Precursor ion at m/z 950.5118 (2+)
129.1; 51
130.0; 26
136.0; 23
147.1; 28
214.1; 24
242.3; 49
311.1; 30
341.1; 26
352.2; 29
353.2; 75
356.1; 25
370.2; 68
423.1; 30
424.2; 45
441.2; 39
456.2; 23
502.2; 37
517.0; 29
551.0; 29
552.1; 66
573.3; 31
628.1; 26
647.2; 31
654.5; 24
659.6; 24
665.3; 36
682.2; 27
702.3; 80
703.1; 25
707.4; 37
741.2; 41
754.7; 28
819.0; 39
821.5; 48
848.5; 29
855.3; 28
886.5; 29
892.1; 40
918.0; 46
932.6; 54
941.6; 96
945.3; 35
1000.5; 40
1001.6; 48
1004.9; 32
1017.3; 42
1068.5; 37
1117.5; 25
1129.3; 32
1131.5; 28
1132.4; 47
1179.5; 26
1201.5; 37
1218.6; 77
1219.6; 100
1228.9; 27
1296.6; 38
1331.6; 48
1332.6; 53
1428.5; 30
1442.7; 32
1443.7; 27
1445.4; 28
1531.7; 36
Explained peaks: y1 +K (147.1), y4 +NQL (502.2), y6 +TV (702.3), y9 +SEV (1017.3), y10 +N (1131.5), y11 +S (1218.6), y12 +I (1331.6), y16^2+ (886.5), b3 +QLQ (370.2), b4 +A (441.2), b6 +QI (682.2), y1-H2O (129.1), b3-H2O (352.2), b3-NH3 (353.2), b4-H2O (423.1), b4-NH3 (424.2), b5-NH3 (552.1), b6-NH3 (665.3), a2 (214.1), a6 (654.5), precursor-H2O^2+ (941.6), y6 iso1 (703.1)
Best candidate: QLQAQISNSEVTVNQLK 0.99
Matched intensity: 40%
Bonds covered: 10 of 16
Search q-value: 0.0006
Measured neutral mass: 1899.009 Da

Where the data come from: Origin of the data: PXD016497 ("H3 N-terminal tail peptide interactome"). Organism of origin: Xenopus laevis. The peptides come from proteins digested with trypsin. Instrument = Orbitrap Fusion; fragmentation = HCD. Fragment masses are of low resolution, good to about 0.5 m/z.